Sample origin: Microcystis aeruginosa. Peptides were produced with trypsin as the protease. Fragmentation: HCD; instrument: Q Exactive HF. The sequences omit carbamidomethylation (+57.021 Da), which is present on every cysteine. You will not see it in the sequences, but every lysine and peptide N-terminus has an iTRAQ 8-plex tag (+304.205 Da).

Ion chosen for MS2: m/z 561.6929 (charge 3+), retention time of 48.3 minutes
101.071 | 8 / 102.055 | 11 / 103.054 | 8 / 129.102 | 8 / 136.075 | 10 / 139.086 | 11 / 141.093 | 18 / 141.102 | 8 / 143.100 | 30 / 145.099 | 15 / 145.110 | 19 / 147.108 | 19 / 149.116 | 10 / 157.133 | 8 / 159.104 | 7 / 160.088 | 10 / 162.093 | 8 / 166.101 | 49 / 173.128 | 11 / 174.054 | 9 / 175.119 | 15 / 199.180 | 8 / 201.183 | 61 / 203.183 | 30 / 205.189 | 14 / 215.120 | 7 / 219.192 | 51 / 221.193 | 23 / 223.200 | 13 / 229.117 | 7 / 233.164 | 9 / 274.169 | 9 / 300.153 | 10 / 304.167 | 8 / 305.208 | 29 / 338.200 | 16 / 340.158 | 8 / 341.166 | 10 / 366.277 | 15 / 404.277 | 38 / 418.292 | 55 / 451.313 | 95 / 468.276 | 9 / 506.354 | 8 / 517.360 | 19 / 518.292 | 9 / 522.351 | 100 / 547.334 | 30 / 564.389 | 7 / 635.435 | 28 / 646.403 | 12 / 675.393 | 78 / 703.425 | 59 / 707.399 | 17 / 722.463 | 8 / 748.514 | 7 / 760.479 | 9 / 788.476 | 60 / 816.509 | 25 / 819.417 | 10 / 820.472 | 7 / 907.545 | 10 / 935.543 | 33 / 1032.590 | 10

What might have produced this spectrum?
1. LEQLFLLAK, 0.99

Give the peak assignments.
- imm Q, 101.07
- imm E, 102.06
- whole tag, 305.21
- b1, 418.29
- y1, 451.31
- y2, 522.35
- b2, 547.33
- y3, 635.44
- b3, 675.39
- y4, 748.51
- a4, 760.48
- b4, 788.48
- a5, 907.55
- b5, 935.54

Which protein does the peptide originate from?
Putative methyltransferase (MAE_13130, B0JTU7), residues 439 to 447.

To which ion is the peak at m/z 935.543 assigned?
m/z 935.543 is labelled b5, which refers to the first 5 residues (LEQLF), charge 1+.